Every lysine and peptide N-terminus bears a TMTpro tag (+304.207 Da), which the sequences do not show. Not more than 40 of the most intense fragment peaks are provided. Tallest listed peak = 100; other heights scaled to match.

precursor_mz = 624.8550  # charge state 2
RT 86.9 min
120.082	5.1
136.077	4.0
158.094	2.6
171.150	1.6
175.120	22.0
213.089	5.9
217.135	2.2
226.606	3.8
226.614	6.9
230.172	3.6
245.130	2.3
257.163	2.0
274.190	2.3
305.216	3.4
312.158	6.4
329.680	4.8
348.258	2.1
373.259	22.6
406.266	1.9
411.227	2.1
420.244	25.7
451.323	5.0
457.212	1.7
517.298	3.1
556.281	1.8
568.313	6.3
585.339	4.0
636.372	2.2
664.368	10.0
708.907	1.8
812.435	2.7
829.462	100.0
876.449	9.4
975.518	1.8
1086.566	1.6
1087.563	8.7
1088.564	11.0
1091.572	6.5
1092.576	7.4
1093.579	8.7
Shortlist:
1) DPFPDVVR 99%
Mods: only the fixed ones | Theoretical neutral mass: 1247.6835 Da | Precursor error: +9.6 ppm | Share of listed intensity explained: 76% | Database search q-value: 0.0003 | Protein match: Microtubule-associated serine/threonine-protein kinase 1 (Mast1, Q9R1L5) | Residues: 333-340 | Organism: Mus musculus | Precursor neutral mass: 1247.695 Da | Stretches of unproven order: P4-D5
Assigned peaks: Imm-F 120.08, y1-NH3 158.09, y1 175.12, internal PD 213.09, internal PF-CO 217.14, internal PF 245.13, y2-NH3 257.16, y2 274.19, whole tag 305.22, internal PDV 312.16, y3 373.26, internal PDVV 411.23, b1 420.24, internal PFPD 457.21, b2 517.30, internal PFPDV 556.28, y5-NH3 568.31, y5 585.34, a3 636.37, b3 664.37, y7-NH3 812.44, y7 829.46, b5 876.45, b6 975.52

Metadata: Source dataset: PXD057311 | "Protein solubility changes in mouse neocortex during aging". This sample is of Mus musculus origin. Conditions of this sample: run type: fraction series; material: neocortex; fraction: basic pH fraction 54. The peptides come from proteins digested with trypsin. Measured on Orbitrap Exploris 480 (HCD).